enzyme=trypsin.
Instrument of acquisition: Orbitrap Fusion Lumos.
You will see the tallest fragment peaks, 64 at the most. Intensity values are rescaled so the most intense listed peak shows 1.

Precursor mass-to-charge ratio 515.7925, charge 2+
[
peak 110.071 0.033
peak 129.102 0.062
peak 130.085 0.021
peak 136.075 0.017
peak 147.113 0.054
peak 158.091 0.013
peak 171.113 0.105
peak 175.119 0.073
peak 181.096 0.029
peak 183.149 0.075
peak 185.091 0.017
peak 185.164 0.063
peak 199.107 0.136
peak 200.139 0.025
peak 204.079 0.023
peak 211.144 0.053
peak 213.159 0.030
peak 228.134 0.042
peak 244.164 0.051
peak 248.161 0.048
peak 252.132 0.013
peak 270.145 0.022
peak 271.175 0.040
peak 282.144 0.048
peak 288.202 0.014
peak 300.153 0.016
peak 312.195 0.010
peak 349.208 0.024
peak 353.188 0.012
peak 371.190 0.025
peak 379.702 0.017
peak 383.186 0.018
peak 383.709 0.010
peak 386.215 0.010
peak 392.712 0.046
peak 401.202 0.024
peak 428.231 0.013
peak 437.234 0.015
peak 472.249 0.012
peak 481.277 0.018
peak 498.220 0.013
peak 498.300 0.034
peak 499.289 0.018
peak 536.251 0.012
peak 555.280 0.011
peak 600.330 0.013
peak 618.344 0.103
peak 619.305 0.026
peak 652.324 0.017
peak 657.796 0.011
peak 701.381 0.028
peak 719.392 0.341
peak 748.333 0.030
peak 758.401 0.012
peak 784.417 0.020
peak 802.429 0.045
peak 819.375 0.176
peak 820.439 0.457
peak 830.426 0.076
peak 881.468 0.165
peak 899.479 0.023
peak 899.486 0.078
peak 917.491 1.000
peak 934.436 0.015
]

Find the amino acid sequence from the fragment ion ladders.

The precursor ion (m/z 515.7925, charge 2+) has a neutral mass of 1029.570 Da.

y series from the C-terminal end, starting value H2O + H+ (19.018):
y1 147.113: +128.095 = K
y2 248.161: +101.048 = T
y3 349.208: +101.047 = T
y(n) 618.344: +269.136 = a gap of unknown composition
y(n) 719.392: +101.048 = T
y(n) 820.439: +101.047 = T
y(n) 917.491: +97.052 = P
From the final y ion to the whole peptide (MH+): 113.09 = L/I

b-ion series, N-terminus onward, starting at 1.007 (a proton):
b2 211.144: +210.137 = maybe L/I + P; order not shown
b3 312.195: +101.051 = T

From these steps alone: LPTT<269.136>TTK. L stands for leucine or isoleucine, which have the same mass.

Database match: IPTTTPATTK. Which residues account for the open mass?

TPA accounts for the 269.136 gap (calc. 269.138).
Calculated mass 1029.571 Da; observed 1029.570 Da.

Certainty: 99%
Identified fragments:
129.102  y1-H2O+
130.085  y1-NH3+
147.113  y1+
171.113  int(PT-CO)
181.096  int(PT-H2O)
183.149  a2+
199.107  int(PT)
211.144  b2+
248.161  y2+
252.132  int(TPA-H2O)
270.145  int(TPA)
282.144  int(PTT-H2O)
300.153  int(PTT)
312.195  b3+
349.208  y3+
371.190  int(TTPA)
401.202  int(PTTT)
499.289  y5-H2O+
600.330  y6-H2O+
618.344  y6+
701.381  y7-H2O+
719.392  y7+
802.429  y8-H2O+
820.439  y8+
899.486  y9-H2O+
917.491  y9+